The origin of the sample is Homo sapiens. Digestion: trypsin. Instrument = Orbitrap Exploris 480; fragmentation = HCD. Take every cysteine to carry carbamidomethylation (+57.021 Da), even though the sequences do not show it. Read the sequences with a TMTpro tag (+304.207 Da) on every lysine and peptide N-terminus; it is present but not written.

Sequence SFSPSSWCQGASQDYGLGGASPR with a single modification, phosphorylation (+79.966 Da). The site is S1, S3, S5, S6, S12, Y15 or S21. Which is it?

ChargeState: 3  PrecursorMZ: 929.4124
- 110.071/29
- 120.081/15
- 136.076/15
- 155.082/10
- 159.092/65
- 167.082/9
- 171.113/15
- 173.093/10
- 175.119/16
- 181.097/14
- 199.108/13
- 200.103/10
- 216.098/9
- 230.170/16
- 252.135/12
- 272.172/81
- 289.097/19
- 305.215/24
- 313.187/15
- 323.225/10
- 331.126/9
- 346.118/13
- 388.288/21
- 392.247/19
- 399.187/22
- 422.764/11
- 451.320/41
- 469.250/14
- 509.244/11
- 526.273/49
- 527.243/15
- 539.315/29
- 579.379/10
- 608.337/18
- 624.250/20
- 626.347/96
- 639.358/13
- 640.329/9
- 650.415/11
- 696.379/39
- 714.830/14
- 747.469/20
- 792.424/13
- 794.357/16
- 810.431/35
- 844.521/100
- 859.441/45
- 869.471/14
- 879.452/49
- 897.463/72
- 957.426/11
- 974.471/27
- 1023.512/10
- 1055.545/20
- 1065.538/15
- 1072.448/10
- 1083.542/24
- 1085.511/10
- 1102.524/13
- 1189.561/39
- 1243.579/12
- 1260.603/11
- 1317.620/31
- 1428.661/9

Take y6 at 624.250 and y8 at 794.357: this evidence fits S21 and not Y15. The evidence from y6 at 624.250, y8 at 794.357 and y9 at 957.426 fits S21 and not S12. A modification at S21 accounts for y6 at 624.250, b6 at 897.463 and b7 at 1083.542, whereas one at S6 does not. It is on S21, making the peptide SFSPSSWCQGASQDYGLGGAS(ph)PR.

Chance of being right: 0.99
Explained peaks: y1 175.119; y2 272.172; y6 624.250; y8 794.357; y9 957.426; y10 1072.448; b1 392.247; b2 539.315; b3 626.347; b5 810.431; b6 897.463; b7 1083.542; b8 1243.579; b10 1428.661; y5-98 469.250; y6-98 526.273; y7-98 639.358; y8-98 696.379; y9-98 859.441; y10-98 974.471; y11-98 1102.524; y12-98 1189.561; y13-98 1260.603; y14-98 1317.620; b3-18 608.337; b5-18 792.424; b6-18 879.452; b7-18 1065.538; a6 869.471; a7 1055.545; internal GL 171.113; internal SQ 216.098; internal CQ 289.097; internal SQD 331.126; internal CQG 346.118; immonium F 120.081; immonium Y 136.076; immonium W 159.092; intact tag 305.215